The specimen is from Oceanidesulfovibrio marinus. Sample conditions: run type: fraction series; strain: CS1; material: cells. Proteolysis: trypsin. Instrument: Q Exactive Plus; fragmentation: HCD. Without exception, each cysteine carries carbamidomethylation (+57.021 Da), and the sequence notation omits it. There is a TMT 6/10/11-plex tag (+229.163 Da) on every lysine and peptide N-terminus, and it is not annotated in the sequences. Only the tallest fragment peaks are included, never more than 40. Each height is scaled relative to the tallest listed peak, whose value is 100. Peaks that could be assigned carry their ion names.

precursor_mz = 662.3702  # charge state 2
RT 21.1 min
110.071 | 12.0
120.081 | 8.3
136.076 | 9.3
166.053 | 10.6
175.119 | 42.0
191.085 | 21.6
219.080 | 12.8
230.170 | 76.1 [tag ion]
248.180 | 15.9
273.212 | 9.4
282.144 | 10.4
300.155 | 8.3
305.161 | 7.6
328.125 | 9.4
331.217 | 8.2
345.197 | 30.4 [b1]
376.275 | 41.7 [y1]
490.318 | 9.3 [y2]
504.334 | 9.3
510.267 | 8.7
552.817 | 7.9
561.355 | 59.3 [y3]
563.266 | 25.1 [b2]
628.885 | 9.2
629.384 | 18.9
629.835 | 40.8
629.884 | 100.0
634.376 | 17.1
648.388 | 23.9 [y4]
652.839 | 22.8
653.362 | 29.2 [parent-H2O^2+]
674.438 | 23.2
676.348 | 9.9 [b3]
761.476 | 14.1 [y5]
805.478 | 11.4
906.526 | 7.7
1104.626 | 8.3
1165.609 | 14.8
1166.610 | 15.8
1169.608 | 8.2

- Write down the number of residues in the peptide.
  Number of residues: 7.

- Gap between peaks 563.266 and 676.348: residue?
  The step is 113.082; leucine or isoleucine (L/I) has residue mass 113.084 and matches it.

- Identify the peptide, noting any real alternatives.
  - DW[Dioxidation]ISANK 0.90

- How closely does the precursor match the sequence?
  The m/z calculates to 662.3691, so the error is +1.7 ppm.